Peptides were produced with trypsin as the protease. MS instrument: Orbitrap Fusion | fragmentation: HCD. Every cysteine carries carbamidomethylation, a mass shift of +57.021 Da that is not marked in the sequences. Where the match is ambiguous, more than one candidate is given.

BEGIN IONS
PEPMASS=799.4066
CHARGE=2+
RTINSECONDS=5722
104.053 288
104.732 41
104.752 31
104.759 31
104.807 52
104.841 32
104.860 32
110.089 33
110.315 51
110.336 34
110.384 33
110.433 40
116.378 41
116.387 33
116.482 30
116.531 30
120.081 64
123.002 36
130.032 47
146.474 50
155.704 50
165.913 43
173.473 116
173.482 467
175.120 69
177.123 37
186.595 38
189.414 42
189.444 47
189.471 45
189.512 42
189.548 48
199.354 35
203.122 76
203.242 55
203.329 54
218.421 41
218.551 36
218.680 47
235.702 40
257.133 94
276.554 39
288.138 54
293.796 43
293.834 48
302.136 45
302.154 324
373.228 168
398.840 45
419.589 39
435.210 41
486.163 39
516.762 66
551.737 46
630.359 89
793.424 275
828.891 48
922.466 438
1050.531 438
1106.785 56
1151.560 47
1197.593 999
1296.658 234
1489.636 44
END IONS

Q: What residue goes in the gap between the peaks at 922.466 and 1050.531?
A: The residue mass of glutamine (Q) is 128.059, which matches the gap of 128.065.

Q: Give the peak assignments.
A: y1 +R = 175.120, y5 = 630.359, y6 +Y = 793.424, y7 +E = 922.466, y8 +Q = 1050.531, y9 +F = 1197.593, y10 +V = 1296.658, b3 +IGM = 302.154, y8-H2O++ = 516.762, internal GMV = 288.138, internal GMVF = 435.210, imm M = 104.053, imm F = 120.081

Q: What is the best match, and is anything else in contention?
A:
1. IGMVFQEYNLVER	0.99